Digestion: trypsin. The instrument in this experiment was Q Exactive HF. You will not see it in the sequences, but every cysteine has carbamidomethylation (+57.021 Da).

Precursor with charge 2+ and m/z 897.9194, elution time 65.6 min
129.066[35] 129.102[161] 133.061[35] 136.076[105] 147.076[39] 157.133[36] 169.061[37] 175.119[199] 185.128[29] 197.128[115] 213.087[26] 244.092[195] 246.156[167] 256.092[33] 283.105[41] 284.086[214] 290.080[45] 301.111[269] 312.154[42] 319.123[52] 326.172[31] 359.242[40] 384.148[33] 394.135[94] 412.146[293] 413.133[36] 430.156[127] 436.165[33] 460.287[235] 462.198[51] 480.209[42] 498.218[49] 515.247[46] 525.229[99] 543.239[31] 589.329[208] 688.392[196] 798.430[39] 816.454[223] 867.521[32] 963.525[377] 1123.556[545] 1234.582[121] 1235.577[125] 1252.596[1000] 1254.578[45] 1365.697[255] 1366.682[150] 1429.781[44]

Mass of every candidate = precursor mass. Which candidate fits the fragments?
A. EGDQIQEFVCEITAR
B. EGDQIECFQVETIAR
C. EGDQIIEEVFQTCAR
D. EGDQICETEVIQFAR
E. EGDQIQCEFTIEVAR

B. Matched ions (b and y): 8 for A, 12 for B, 6 for C, 7 for D and 7 for E.

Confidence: almost certain
Peak identities: 175.12 = y1+, 246.16 = y2+, 359.24 = y3+, 460.29 = y4+, 589.33 = y5+, 688.39 = y6+, 816.45 = y7+, 963.53 = y8+, 1123.56 = y9+, 1252.60 = y10+, 430.16 = b4+, 543.24 = b5+, 1234.58 = y10-H2O+, 1235.58 = y10-NH3+, 169.06 = b2-H2O+, 284.09 = b3-H2O+, 412.15 = b4-H2O+, 413.13 = b4-NH3+, 525.23 = b5-H2O+, 515.25 = a5+, 157.13 = int. IA-CO, 185.13 = int. IA, 244.09 = int. DQ, 290.08 = int. EC, 301.11 = int. GDQ, 436.17 = int. CFQ